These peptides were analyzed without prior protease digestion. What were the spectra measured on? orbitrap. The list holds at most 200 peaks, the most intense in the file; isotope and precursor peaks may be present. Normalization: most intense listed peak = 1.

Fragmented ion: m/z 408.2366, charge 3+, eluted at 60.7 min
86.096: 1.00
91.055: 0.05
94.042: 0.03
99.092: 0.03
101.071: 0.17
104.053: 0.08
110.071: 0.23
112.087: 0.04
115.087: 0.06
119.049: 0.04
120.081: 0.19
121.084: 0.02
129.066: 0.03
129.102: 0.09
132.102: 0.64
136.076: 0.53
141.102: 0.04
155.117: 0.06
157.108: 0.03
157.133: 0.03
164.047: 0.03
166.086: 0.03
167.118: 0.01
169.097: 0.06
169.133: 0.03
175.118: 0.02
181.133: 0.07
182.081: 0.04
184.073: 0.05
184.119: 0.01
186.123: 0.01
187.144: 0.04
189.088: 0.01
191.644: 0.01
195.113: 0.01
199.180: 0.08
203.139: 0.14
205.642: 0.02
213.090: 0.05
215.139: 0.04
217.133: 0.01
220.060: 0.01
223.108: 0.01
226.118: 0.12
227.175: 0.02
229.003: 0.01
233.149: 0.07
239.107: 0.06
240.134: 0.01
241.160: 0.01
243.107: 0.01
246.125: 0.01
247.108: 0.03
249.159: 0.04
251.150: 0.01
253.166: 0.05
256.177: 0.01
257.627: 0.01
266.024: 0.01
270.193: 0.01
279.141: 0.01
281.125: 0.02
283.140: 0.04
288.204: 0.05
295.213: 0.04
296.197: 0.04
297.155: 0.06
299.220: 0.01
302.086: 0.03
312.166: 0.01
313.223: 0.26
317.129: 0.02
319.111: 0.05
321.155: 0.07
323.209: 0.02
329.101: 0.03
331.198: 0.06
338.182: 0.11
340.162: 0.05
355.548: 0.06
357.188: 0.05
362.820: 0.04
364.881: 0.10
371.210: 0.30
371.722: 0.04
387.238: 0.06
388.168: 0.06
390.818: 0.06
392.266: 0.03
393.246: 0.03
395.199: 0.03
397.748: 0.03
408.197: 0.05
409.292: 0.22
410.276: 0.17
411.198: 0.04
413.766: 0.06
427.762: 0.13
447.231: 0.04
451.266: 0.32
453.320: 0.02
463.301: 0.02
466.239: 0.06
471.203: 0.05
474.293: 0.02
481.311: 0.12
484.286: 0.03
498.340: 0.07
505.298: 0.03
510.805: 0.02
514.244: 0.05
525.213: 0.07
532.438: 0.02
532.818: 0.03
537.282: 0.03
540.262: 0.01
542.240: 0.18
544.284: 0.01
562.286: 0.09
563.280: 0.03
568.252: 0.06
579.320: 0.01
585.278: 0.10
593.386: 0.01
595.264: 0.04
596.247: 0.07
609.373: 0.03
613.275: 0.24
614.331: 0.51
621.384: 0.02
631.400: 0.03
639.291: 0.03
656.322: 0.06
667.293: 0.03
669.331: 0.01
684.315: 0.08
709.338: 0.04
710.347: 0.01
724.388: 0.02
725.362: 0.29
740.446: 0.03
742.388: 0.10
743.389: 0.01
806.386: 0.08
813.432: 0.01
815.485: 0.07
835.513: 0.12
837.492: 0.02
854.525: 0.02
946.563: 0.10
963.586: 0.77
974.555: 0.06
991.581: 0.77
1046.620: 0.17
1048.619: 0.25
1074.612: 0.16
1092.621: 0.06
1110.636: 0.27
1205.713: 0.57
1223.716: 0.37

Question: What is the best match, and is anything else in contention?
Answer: KLAPAQYIRY
Estimated probability: 99%

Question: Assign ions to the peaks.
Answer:
| m/z | ion |
|---|---|
| 86.096 | immonium L/I |
| 101.071 | immonium Q |
| 112.087 | immonium R-NH3 |
| 136.076 | immonium Y |
| 182.081 | y1 |
| 205.642 | b4++ |
| 240.134 | internal APA |
| 241.160 | b5++ |
| 295.213 | b3-H2O |
| 296.197 | b3-NH3 |
| 297.155 | internal PAQ |
| 313.223 | b3 |
| 321.155 | y2-NH3 |
| 338.182 | y2 |
| 392.266 | b4-H2O |
| 393.246 | b4-NH3 |
| 410.276 | b4 |
| 447.231 | y7-NH3++ |
| 451.266 | y3 |
| 453.320 | a5 |
| 463.301 | b5-H2O |
| 481.311 | b5 |
| 609.373 | b6 |
| 614.331 | y4 |
| 725.362 | y5-NH3 |
| 742.388 | y5 |
| 743.389 | y5 isotope |
| 813.432 | y6 |

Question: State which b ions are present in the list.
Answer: b3, b4, b5 and b6.

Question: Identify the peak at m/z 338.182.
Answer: The ion at m/z 338.182 is y2, corresponding to the last 2 residues (RY), charge 1+.